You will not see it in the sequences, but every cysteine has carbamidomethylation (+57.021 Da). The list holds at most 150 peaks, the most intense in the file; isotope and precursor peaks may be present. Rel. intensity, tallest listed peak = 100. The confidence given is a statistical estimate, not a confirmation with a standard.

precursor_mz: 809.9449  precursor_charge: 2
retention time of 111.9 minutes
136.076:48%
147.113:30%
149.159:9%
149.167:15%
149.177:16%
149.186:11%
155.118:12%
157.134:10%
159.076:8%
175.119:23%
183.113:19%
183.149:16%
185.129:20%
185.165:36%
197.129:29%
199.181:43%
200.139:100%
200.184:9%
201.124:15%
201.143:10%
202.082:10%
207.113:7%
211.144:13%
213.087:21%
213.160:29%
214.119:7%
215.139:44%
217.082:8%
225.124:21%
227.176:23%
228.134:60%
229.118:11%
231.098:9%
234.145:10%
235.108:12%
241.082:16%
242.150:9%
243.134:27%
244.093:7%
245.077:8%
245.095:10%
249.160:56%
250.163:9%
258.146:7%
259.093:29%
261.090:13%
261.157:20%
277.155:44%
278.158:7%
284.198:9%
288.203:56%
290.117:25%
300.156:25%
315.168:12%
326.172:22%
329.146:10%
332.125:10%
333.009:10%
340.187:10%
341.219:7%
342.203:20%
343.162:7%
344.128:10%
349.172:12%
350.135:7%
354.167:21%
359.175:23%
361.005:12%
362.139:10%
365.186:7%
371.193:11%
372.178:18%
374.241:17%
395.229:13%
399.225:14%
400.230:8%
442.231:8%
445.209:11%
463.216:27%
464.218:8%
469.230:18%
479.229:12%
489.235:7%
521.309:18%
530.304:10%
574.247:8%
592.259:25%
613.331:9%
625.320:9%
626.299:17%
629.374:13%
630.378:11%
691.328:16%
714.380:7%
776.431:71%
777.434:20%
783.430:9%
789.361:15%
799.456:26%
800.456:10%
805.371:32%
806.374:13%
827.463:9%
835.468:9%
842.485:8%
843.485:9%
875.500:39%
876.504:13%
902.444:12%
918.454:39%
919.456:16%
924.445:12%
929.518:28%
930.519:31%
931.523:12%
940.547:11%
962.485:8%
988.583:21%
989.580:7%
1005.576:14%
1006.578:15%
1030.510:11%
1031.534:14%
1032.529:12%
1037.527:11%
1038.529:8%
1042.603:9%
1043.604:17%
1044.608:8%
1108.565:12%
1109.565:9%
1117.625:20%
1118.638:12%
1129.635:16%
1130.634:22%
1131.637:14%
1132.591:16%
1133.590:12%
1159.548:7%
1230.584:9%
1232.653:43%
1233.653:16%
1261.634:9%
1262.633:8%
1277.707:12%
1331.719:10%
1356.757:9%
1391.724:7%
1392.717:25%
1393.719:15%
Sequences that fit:
* IIDFSLSN(+0.98)VVNAGIR (0.85)
Theoretical neutral mass: 1617.8726 Da; Matched intensity: 18%; Bond coverage: 10 of 14; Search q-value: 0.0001; Protein match: Glucose-1-phosphate adenylyltransferase, GlgD subunit (glgD, D5RDM0); Organism: Fusobacterium nucleatum
Fragment matches:
175.119 → y(1)
199.181 → a(2)
200.184 → a(2) 13C
227.176 → b(2)
288.203 → y(2)
342.203 → b(3)
530.304 → y(5)
629.374 → y(6)
630.378 → y(6) 13C
776.431 → b(7)
777.434 → b(7) 13C
843.485 → y(8)
930.519 → y(9)
931.523 → y(9) 13C
1043.604 → y(10)
1044.608 → y(10) 13C
1130.634 → y(11)
1131.637 → y(11) 13C
1277.707 → y(12)
1392.717 → y(13)
1393.719 → y(13) 13C

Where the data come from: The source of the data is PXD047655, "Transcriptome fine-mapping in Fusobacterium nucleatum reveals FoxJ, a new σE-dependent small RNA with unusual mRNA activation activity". Organism(s): Fusobacterium nucleatum subsp. nucleatum ATCC 23726. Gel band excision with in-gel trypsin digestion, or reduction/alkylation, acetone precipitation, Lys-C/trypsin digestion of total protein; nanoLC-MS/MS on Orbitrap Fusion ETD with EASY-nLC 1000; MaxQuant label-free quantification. Conditions of this sample: strain: ATCC 23726; material: cells; genome: NZ_CP028109.1. Proteins were digested with trypsin. Instrument and fragmentation method: Orbitrap Fusion, HCD.